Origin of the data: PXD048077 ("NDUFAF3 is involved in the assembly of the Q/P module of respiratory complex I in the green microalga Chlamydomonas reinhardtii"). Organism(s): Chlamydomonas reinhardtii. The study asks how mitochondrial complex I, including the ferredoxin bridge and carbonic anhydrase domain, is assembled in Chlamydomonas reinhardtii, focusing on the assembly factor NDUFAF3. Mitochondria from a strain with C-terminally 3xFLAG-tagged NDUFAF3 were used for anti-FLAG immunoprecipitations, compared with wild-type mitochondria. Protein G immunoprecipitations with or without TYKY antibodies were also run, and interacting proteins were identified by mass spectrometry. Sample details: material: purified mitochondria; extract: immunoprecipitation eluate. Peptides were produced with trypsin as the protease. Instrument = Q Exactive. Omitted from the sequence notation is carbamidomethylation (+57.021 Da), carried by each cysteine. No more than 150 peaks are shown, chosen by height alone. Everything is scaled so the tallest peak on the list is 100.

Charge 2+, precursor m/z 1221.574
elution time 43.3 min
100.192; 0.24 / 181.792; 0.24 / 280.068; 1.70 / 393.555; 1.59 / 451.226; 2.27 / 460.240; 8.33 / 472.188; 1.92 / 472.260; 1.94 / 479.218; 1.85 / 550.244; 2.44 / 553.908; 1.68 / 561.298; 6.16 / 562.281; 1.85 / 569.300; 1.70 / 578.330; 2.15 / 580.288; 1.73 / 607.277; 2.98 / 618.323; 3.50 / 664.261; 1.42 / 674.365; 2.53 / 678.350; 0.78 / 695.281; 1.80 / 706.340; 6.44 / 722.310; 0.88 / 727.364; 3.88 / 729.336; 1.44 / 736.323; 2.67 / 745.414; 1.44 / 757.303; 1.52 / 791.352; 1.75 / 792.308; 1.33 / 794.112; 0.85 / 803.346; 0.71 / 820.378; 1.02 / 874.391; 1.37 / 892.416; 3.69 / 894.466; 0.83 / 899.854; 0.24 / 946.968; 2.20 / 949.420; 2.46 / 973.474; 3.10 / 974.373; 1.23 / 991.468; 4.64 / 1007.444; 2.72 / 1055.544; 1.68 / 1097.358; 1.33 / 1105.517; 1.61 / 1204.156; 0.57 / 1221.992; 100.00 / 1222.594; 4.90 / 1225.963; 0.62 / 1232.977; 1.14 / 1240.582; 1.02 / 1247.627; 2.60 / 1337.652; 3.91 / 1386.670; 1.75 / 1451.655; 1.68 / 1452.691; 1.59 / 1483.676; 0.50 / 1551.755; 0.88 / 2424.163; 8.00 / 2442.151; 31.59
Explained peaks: 460.240 [y4]; 479.218 [b4]; 550.244 [b5]; 561.298 [y5]; 607.277 [b6]; 674.365 [y6]; 678.350 [a7]; 706.340 [b7]; 745.414 [y7]; 803.346 [b8-H2O]; 874.391 [b9-H2O]; 892.416 [b9]; 946.968 [y18(2+)]; 973.474 [b10-H2O]; 991.468 [b10]; 1105.517 [b11]; 1240.582 [y11]; 1337.652 [y12]; 1451.655 [y13]; 2442.151 [prec]
Hits:
#1 YTDVAGVDAVNPFTSCALTPDTK: 99%
Calculated monoisotopic mass: 2441.1421 Da; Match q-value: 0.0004